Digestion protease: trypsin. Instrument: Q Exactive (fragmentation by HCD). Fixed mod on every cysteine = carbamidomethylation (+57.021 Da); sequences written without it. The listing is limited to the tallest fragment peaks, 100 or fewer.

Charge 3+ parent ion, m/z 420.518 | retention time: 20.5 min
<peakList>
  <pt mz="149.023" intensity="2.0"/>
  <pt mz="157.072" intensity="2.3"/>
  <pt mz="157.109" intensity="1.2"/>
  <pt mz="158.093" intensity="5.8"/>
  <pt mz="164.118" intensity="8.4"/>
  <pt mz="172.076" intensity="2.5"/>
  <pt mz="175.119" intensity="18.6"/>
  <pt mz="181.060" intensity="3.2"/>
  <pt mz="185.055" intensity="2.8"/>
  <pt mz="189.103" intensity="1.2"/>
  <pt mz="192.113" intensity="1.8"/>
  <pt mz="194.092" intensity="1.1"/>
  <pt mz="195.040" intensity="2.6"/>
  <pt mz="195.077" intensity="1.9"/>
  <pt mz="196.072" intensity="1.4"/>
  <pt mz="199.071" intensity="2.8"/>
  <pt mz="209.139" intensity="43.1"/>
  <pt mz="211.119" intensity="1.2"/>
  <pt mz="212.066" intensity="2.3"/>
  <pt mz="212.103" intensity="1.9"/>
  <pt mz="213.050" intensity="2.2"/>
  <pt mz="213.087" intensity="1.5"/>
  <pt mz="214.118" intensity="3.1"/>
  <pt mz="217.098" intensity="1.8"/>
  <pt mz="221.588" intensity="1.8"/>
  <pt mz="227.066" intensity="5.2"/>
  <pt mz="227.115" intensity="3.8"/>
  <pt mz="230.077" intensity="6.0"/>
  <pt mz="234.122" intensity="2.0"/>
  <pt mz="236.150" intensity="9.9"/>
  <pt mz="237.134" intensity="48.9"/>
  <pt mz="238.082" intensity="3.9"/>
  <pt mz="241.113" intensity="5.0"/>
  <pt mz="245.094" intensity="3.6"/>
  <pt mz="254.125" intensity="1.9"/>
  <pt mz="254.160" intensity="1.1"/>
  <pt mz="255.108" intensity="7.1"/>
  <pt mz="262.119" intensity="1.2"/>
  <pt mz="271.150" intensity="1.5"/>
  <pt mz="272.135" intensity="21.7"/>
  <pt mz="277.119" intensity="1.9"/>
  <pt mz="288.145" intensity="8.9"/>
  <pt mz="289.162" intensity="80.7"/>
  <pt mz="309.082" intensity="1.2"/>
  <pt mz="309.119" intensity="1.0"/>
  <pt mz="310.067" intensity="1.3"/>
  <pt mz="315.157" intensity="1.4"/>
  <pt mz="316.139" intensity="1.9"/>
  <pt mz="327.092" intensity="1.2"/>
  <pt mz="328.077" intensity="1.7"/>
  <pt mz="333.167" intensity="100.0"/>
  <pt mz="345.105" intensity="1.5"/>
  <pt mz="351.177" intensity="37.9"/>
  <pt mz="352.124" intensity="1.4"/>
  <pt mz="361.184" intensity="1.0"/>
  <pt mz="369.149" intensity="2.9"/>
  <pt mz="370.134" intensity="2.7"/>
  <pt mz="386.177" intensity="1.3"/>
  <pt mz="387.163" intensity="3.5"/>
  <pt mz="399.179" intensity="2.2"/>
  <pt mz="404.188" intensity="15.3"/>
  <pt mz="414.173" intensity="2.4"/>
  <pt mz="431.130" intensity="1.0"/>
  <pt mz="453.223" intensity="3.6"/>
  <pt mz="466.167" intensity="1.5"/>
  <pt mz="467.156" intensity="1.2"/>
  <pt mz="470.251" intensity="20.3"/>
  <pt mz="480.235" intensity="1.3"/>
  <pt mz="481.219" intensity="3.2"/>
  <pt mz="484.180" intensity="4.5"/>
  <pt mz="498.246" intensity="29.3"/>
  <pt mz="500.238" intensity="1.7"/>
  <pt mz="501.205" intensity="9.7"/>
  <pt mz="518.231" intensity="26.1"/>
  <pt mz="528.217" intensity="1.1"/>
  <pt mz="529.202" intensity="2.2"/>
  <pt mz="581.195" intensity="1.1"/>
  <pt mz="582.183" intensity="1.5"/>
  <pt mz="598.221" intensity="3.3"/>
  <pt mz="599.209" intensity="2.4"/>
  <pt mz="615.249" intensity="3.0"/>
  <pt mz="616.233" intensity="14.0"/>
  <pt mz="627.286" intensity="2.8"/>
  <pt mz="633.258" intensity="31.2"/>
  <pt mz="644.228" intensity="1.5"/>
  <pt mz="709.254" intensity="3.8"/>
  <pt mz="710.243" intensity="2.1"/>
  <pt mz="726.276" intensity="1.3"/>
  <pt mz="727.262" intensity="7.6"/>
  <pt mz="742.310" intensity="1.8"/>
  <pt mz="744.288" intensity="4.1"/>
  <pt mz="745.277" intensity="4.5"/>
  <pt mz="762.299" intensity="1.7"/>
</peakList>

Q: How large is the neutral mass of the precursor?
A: 1258.532 Da, calculated as (m/z − 1.00728) × 3.

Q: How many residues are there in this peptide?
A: Residue count: 10.

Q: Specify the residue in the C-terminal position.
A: R, that is, arginine.

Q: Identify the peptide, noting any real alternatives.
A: {"HVNFEDNDNR": "99%"}

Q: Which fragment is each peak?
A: {"y1+": 175.119, "y2+": 289.162, "y3+": 404.188, "y4+": 518.231, "y5+": 633.258, "y6+": 762.299, "b2+": 237.134, "b3+": 351.177, "b4+": 498.246, "b5+": 627.286, "b6+": 742.310, "y1-H2O+": 157.109, "y1-NH3+": 158.093, "y2-H2O+": 271.150, "y2-NH3+": 272.135, "y3-H2O+": 386.177, "y3-NH3+": 387.163, "y4-NH3+": 501.205, "y5-H2O+": 615.249, "y5-NH3+": 616.233, "y6-H2O+": 744.288, "y6-NH3+": 745.277, "b3-H2O+": 333.167, "b4-H2O+": 480.235, "b4-NH3+": 481.219, "b4-NH3++": 241.113, "a2+": 209.139, "a4+": 470.251, "VN internal": 214.118, "DN internal": 230.077, "NF-CO internal": 234.122, "NF internal": 262.119, "FE internal": 277.119, "DND internal": 345.105, "VNF internal": 361.184}